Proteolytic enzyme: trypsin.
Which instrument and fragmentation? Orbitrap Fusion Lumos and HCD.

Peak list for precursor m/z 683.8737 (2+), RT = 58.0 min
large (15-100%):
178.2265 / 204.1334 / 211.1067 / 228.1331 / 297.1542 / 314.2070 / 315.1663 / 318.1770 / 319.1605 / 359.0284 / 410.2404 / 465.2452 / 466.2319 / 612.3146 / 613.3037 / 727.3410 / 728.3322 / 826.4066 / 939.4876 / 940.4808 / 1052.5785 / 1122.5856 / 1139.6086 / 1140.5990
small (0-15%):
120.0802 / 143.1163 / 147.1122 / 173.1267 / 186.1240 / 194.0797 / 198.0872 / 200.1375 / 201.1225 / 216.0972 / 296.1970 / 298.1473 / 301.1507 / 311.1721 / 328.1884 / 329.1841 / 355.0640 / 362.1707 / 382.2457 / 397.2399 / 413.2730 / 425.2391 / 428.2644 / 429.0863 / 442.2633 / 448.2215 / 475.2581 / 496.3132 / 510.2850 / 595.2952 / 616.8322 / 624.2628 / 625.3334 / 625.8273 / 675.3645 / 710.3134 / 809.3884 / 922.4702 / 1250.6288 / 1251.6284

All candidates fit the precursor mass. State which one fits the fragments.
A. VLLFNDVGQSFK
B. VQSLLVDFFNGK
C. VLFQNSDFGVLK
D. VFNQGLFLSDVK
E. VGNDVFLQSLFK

(B)
b and y ions with a match: 1 for A, 12 for B, 1 for C, 1 for D and 1 for E.

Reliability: 0.99
Peak assignments: {"y1 +K": 147.1122, "y2 +G": 204.1334, "y3 +N": 318.1770, "y4 +F": 465.2452, "y5 +F": 612.3146, "y6 +D": 727.3410, "y7 +V": 826.4066, "y8 +L": 939.4876, "y9 +L": 1052.5785, "y10 +S": 1139.6086, "b2 +VQ": 228.1331, "b3 +S": 315.1663, "y2-H2O": 186.1240, "y3-NH3": 301.1507, "y4-NH3": 448.2215, "y6-NH3": 710.3134, "y7-NH3": 809.3884, "y8-NH3": 922.4702, "y10-NH3": 1122.5856, "y11-NH3": 1250.6288, "y11-H2O++": 625.3334, "y11-NH3++": 625.8273, "b2-NH3": 211.1067, "b3-H2O": 297.1542, "b4-H2O": 410.2404, "a2": 200.1375, "p-NH3++": 675.3645, "int. SL-CO": 173.1267, "int. QS-H2O": 198.0872, "int. SL": 201.1225, "int. QS": 216.0972, "int. SLL-H2O": 296.1970, "int. QSL-H2O": 311.1721, "int. SLL": 314.2070, "int. LVD": 328.1884, "int. QSL": 329.1841, "int. VDF": 362.1707, "int. SLLV": 413.2730, "int. QSLL": 442.2633, "int. LVDF": 475.2581, "imm. F": 120.0802, "y11-NH3 isotope": 1251.6284}